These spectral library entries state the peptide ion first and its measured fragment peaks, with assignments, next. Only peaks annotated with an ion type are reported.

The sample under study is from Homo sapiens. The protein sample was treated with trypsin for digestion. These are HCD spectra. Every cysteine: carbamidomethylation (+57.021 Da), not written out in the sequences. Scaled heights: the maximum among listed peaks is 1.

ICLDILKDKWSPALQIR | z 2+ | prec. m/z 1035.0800
(101.071,0.202) [immonium Q]
(133.043,0.123) [immonium C(cam)]
(159.092,0.264) [immonium W]
(175.119,0.409) [y1+]
(246.127,0.307) [a2+]
(274.122,0.986) [b2+]
(282.181,0.131) [int(PAL)]
(342.201,0.196) [int(LDI)]
(387.205,0.169) [b3+]
(389.148,0.903) [int(CLD)]
(474.241,0.227) [a4+]
(502.233,1.000) [b4+]
(587.319,0.179) [a5+]
(615.318,0.277) [b5+]
(697.435,0.503) [y6+]
(784.467,0.855) [y7+]
(970.547,0.978) [y8+]
(1098.648,0.792) [y9+]
(1213.671,0.899) [y10+]
(1341.762,0.487) [y11+]
(1454.856,0.288) [y12+]
Chance of being right: 99%

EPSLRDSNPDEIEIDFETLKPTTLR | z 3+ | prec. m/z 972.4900
(102.056,0.344) [a1+]
(120.081,0.608) [immonium F]
(175.119,0.528) [y1+]
(199.108,0.203) [a2+]
(227.103,0.178) [b2+]
(298.177,0.127) [int(PSL)]
(342.129,0.331) [int(PDE)]
(587.355,1.000) [y5+]
(715.450,0.322) [y6+]
(828.540,0.190) [y7+]
(881.405,0.522) [b8-H2O+]
(899.417,0.240) [b8+]
(929.593,0.292) [y8+]
(1058.634,0.243) [y9+]
(1093.498,0.154) [b10-H2O+]
(1111.501,0.143) [b10+]
(1205.669,0.159) [y10+]
(1222.535,0.175) [b11-H2O+]
(1240.561,0.200) [b11+]
(1320.718,0.362) [y11+]
Chance of being right: 99%